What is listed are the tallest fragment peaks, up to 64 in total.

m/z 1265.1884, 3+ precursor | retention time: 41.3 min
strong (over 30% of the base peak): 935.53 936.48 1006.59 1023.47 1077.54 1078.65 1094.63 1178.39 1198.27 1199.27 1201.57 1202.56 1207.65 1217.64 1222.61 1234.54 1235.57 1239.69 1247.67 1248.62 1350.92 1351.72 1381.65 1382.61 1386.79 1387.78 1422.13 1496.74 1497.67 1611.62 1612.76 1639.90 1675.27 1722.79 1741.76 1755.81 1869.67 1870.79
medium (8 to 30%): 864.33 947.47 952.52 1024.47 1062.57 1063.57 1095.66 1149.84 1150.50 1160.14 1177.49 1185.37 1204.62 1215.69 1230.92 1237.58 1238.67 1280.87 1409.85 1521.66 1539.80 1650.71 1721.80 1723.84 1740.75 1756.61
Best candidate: QRPAAGSAAAAAAGEEEEAGEEEDDFGDDDDEAAAEAR
Match confidence: very likely, 90%
PTMs: none | Theoretical neutral mass: 3792.5379 Da | Bonds covered: 13 of 37 | Protein: S1 motif domain-containing protein (CHLRE_09g403182v5, A0A2K3DF59) | Precursor neutral mass: 3792.543 Da
Peak identities:
- y9, 947.47
- y10, 1062.57
- y11, 1177.49
- y12, 1234.54
- y13, 1381.65
- y14, 1496.74
- y15, 1611.62
- y16, 1740.75
- y17, 1869.67
- y25²⁺, 1350.92
- y37³⁺, 1222.61
- b11, 952.52
- b13, 1094.63
- b16, 1409.85
- b24²⁺, 1149.84
- b26²⁺, 1280.87
- b12-NH3, 1006.59
- b17-NH3, 1521.66
- b18-NH3, 1650.71
- b19-NH3, 1721.80
- y17²⁺ or b11-NH3, 935.53
- b13+i, 1095.66
- y12+i, 1235.57
- y13+i, 1382.61
- y14+i, 1497.67
- y15+i, 1612.76
- b19-NH3+i, 1722.79
- y17+i, 1870.79

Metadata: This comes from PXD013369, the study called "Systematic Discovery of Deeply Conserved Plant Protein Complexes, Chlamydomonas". The sample was sourced from Chlamydomonas reinhardtii. Sample conditions: run type: fraction series; material: whole cells; fraction: 50. Protease for the digest: trypsin. Fragmentation mode: CID. MS2 resolution: low (0.5 m/z tolerance).